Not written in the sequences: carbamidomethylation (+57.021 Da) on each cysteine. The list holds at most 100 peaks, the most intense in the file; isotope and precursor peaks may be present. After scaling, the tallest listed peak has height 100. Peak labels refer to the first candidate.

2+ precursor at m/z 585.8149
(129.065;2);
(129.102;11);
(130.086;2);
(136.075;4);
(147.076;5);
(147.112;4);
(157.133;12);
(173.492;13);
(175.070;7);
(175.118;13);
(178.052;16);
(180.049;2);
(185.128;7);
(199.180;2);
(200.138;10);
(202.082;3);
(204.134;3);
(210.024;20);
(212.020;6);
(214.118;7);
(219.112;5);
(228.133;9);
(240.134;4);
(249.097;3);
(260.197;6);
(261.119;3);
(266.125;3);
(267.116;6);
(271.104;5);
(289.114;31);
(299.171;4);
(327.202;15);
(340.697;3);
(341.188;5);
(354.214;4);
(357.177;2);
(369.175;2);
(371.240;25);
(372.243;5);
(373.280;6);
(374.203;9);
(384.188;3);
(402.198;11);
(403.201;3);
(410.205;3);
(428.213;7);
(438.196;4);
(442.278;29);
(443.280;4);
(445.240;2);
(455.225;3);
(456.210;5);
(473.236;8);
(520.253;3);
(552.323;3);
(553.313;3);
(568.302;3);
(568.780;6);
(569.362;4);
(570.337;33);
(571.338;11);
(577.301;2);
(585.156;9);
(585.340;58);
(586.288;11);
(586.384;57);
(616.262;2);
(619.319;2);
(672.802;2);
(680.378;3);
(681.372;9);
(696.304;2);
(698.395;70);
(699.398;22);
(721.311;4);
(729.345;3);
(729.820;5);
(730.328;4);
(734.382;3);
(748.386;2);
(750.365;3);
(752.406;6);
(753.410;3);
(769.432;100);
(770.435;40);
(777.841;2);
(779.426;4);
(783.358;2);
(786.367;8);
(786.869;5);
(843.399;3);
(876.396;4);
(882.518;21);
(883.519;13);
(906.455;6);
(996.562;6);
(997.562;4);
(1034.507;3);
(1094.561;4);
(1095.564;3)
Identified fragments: a2 (147.076), int(LA-CO) (157.133), b2 (175.070), y1 (175.118), int(LA) (185.128), int(NL-CO) (200.138), int(SN) (202.082), int(NL) (228.133), a3 (261.119), b3-H2O (271.104), b3 (289.114), int(NLA) (299.171), y6-NH3++ (341.188), y3-NH3 (354.214), y3 (371.240), y3 isotope (372.243), a4 (374.203), b4-H2O (384.188), b4 (402.198), b4 isotope (403.201), y4 (442.278), y4 isotope (443.280), a5 (445.240), b5-H2O (455.225), b5-NH3 (456.210), b5 (473.236), y5-NH3 (553.313), y5 (570.337), y5 isotope (571.338), precursor-NH3++ (577.301), y6-NH3 (681.372), y6 (698.395), y6 isotope (699.398), b7 (729.345), y7-NH3 (752.406), y7-NH3 isotope (753.410), y7 (769.432), y7 isotope (770.435), b8-NH3 (783.358), y8 (882.518), y8 isotope (883.519), y9 (996.562), y9 isotope (997.562)
Proposed sequence: SSNLAQQAPVR
Match confidence: 99%
Calculated monoisotopic mass: 1169.6153 Da; Mass error: -0.0 ppm; Backbone bonds with an ion: 8 of 10; From protein: Protein MTSS 1 (Mtss1, Q8R1S4); Species: Mus musculus; Neutral mass: 1169.615 Da; Order not fixed by the main ion series: P9-V10

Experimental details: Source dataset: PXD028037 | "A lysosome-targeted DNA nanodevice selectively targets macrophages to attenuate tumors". The sample was taken from Mus musculus. Protein cleavage by trypsin. How were the spectra acquired? On Orbitrap Fusion Lumos, using HCD.